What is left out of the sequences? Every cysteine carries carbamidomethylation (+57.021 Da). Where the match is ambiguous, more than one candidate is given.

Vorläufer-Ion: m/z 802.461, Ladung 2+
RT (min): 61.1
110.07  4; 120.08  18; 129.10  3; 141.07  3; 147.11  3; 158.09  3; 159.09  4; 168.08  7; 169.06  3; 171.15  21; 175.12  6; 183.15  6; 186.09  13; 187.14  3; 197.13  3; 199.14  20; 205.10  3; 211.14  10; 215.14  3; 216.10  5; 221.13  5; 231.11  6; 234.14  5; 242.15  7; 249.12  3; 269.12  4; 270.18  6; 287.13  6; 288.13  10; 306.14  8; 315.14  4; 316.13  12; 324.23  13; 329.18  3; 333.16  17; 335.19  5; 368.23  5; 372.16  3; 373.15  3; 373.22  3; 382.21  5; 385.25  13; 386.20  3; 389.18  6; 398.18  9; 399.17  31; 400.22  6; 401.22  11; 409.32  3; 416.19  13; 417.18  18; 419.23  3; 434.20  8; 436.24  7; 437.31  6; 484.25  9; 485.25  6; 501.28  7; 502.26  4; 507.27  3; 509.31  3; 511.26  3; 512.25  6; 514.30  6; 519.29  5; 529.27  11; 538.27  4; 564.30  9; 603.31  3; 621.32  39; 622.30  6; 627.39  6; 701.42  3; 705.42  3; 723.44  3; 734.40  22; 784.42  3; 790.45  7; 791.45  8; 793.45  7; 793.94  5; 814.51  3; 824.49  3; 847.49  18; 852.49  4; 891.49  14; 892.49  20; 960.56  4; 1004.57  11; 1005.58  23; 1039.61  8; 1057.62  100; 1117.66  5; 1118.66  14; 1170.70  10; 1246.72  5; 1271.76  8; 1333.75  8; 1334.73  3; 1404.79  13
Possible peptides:
  QGFTIPLLIGGATTSK [50%]
  QGFTLPLLIGGATTSK [50%]
Leucine and isoleucine cannot be told apart here.
Identified fragments for the leading candidate:
y11: 1057.62
y7: 621.32
y8: 734.40
y9: 847.49
imm(F): 120.08
b4-17: 417.18
b3: 333.16
internal IPL: 324.23
b4-18: 416.19
b2: 186.09
b3-17: 316.13
b5-18: 529.27
internal GFT-18: 288.13
internal IP: 211.14
y12: 1170.70
y6: 564.30
y11-18: 1039.61
b4: 434.20
internal GFT: 306.14
y13: 1271.76
y4: 436.24
b2-18: 168.08
parent-18^2: 793.45
internal IP-28: 183.15
internal GGAT: 287.13
internal FT-18: 231.11
internal IPLL: 437.31
y2: 234.14
y3: 335.19
internal FT-28: 221.13
parent-17^2: 793.94
y10: 960.56
b3-18: 315.14
b8-18: 852.49
internal TI-28: 187.14
internal FT: 249.12
y5: 507.27
internal TI-18: 197.13
a2: 158.09
internal TI: 215.14
y1-18: 129.10
b2-17: 169.06
internal GFTI: 419.23
y1: 147.11
y7-18: 603.31
internal GF: 205.10

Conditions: The sample was digested using trypsin. Run on Q Exactive, fragmented with HCD.